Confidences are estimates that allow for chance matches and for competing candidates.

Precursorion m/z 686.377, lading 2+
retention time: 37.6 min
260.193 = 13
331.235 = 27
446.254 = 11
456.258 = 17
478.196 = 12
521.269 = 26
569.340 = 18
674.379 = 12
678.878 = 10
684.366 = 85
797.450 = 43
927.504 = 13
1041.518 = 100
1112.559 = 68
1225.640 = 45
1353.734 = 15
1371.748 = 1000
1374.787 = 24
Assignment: ARLDIDLEDAIK (prob. 0.99)
Intensity explained: 94%; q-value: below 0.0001; Species: Caulobacter vibrioides; Measured neutral mass: 1370.739 Da; Stretches of unproven order: A1-D4
Peak assignments: {"260.193": "y2", "331.235": "y3", "446.254": "y4", "456.258": "b4", "569.340": "b5", "684.366": "b6", "797.450": "b7", "1041.518": "b9", "521.269": "b9(2+)", "1112.559": "b10", "1225.640": "b11", "1371.748": "precursor"}

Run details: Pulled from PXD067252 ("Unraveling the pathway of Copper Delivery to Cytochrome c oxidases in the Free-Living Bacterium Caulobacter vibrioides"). Taxon: Caulobacter vibrioides NA1000. Conditions of this sample: strain: NA1000; material: whole cells. The digestion used trypsin. Spectra from timsTOF Pro.